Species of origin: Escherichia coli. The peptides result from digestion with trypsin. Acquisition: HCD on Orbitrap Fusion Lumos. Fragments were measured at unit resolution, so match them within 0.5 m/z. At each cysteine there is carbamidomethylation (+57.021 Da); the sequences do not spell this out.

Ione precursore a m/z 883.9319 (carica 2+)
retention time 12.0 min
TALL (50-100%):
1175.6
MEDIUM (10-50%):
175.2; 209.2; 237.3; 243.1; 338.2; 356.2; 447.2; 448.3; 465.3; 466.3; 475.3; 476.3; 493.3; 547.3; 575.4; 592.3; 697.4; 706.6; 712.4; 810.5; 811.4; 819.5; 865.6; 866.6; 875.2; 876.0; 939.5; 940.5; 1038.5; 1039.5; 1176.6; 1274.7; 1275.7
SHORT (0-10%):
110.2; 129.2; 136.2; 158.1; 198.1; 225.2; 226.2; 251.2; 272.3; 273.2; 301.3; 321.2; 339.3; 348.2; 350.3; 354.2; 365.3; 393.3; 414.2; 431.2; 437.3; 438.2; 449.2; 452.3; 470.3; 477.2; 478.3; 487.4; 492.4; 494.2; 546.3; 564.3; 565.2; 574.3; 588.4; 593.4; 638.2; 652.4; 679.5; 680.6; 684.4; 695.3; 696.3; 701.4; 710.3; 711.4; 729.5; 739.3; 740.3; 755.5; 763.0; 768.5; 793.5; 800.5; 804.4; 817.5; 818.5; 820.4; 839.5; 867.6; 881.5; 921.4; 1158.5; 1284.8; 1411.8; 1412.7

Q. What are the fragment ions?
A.
110.2 Imm-H
136.2 Imm-Y
158.1 y1-NH3
175.2 y1
225.2 b2-H2O
243.1 b2
321.2 y2-NH3
338.2 y2 or b3-H2O
356.2 b3
448.3 y3-H2O
465.3 a4
466.3 y3
475.3 b4-H2O
476.3 b4-NH3
477.2 b4-NH3 13C
493.3 b4
494.2 b4 13C
564.3 a5
574.3 b5-H2O
575.4 b5-NH3
588.4 y10^2+
592.3 b5
593.4 b5 13C
652.4 y5
697.4 y12-H2O^2+
701.4 a6
706.6 y12^2+ or b13-H2O^2+
711.4 b6-H2O
712.4 b6-NH3
729.5 b6
739.3 y6
740.3 y6 13C
763.0 y13^2+
793.5 y7-NH3
800.5 a7
810.5 y7
875.2 precursor-H2O^2+
921.4 y8-H2O
939.5 y8
940.5 y8 13C
1038.5 y9
1039.5 y9 13C
1158.5 y10-NH3
1175.6 y10
1176.6 y10 13C
1274.7 y11
1275.7 y11 13C
1411.8 y12

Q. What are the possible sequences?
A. QNLHVHVEASGEQYR
Estimated confidence: 0.99

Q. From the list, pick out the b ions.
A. b2, b3, b4, b5 and b6.

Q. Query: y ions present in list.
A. y1, y3, y5, y6, y7, y8, y9, y10, y11, y12 and y13.

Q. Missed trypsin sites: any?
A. No site was missed.